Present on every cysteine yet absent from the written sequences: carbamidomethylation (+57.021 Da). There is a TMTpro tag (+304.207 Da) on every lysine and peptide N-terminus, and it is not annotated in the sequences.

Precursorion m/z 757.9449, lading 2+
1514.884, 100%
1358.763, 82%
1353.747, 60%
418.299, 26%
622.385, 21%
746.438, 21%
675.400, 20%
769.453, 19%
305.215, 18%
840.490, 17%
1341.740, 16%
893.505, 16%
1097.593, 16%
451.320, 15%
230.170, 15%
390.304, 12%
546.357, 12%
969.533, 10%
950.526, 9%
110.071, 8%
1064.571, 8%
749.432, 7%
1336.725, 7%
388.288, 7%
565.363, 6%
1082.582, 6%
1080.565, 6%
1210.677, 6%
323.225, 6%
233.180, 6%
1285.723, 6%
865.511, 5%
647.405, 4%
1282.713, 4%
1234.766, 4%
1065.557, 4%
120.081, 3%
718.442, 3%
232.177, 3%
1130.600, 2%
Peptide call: IQEAFGNK
Reliability: 0.99
Mods: only the fixed ones | Elemental formula: C56[13C]14H113N13[15N]4O19 | Share of listed intensity explained: 61% | Bonds covered: 7 of 7 | From protein: Phosphatidylinositol-specific phospholipase C, X domain containing 2 (Plcxd2, A0ABK0LE24) | Observed mass: 1513.875 Da
Fragment annotation: 451.32 (y1), 565.36 (y2), 622.39 (y3), 769.45 (y4), 840.49 (y5), 969.53 (y6), 1097.59 (y7), 418.30 (b1), 546.36 (b2), 675.40 (b3), 746.44 (b4), 893.51 (b5), 950.53 (b6), 1064.57 (b7), 1080.57 (y7-17), 390.30 (a1), 647.41 (a3), 718.44 (a4), 865.51 (a5), 749.43 (parent-17^2), 1514.88 (parent), 120.08 (F immonium), 305.22 (intact tag)

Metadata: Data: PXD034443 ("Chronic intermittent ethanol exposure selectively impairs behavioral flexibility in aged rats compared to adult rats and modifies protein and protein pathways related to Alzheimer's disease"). organism=Rattus norvegicus. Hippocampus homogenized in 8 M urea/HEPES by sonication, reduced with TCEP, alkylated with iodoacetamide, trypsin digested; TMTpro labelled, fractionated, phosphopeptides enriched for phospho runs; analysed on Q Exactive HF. Enzyme: trypsin. MS used: Q Exactive HF.